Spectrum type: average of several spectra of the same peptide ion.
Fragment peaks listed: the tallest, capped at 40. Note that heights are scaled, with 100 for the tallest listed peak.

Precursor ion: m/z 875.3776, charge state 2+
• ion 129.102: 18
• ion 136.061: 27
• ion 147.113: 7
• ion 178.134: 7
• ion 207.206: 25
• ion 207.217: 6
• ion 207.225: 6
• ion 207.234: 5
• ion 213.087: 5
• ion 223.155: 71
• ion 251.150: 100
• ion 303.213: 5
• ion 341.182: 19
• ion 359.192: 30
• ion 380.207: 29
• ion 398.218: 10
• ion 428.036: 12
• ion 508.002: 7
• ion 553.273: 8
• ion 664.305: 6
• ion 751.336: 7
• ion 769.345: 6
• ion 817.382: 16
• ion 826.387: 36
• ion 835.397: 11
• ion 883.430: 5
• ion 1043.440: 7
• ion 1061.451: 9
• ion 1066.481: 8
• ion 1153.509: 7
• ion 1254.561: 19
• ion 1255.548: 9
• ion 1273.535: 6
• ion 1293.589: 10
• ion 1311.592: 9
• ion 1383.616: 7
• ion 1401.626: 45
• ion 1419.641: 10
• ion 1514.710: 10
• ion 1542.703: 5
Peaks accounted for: 147.113: y1, 359.192: y3, 553.273: y5, 769.345: y7, 251.150: b2, 398.218: b3, 129.102: y1-H2O, 341.182: y3-H2O, 664.305: y6-H2O, 751.336: y7-H2O, 1066.481: y10-H3PO4, 1153.509: y11-H3PO4, 1254.561: y12-H3PO4, 1401.626: y13-H3PO4, 1514.710: y14-H3PO4, 380.207: b3-H2O, 883.430: b8-H3PO4, 1293.589: b12-H3PO4, 223.155: a2, 826.387: p-H3PO4²⁺, 213.087: internal PD, 1255.548: y12-H3PO4+i
Candidate: HLFTSES(ph)VSEGHPDK (45%); alternatively HLFTS(ph)ESVSEGHPDK (35%); alternatively HLFTSESVS(ph)EGHPDK (10%); alternatively HLFT(ph)SESVSEGHPDK (5%)
The peaks do not settle the modification site.
Source protein: S-adenosylmethionine synthase (metK, P0A817)
Taxon: Escherichia coli

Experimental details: The analysed material came from Escherichia coli. The experiment used HCD for fragmentation.